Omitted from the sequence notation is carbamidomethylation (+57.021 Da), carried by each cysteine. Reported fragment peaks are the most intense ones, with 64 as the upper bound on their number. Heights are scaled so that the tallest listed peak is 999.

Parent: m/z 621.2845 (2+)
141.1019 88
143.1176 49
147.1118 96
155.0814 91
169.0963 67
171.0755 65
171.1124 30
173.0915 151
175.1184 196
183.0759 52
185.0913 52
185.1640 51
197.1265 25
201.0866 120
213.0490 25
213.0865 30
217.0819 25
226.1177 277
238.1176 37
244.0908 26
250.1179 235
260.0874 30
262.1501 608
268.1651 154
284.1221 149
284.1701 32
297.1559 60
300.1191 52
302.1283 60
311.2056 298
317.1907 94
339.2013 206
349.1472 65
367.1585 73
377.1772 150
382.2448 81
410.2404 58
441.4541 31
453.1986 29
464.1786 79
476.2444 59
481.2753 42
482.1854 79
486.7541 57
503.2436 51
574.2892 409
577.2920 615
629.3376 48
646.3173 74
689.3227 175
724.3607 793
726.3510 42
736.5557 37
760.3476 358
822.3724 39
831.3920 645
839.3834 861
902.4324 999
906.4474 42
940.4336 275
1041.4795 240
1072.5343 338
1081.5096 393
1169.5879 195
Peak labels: [(175.12, "y1"), (262.15, "y2"), (377.18, "y3"), (476.24, "y4"), (577.29, "y5"), (724.36, "y6"), (839.38, "y7"), (940.43, "y8"), (1041.48, "y9"), (201.09, "b2"), (183.08, "b2-H2O"), (284.12, "b3-H2O"), (173.09, "a2")]
Best match: EATTDFTVDSR (prob. 99%)
Mods: none
Theoretical neutral mass: 1240.5572 Da
Precursor mass error: -2.2 ppm
Explained intensity: 39%
Source protein: Filamin-B (FLNB, O75369)
Protein positions: 1246-1256
Residues whose order the peaks leave open: E1-A2

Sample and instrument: Organism of origin: Homo sapiens. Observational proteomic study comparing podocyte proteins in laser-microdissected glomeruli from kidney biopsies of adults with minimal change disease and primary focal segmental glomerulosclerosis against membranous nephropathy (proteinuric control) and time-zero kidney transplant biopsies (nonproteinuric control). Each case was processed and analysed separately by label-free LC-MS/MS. Sample details: material: kidney glomeruli (laser-microdissected, FFPE biopsy); clinical group: control (time zero kidney transplant). Proteins were digested with trypsin. The mass spectrometer was Q Exactive.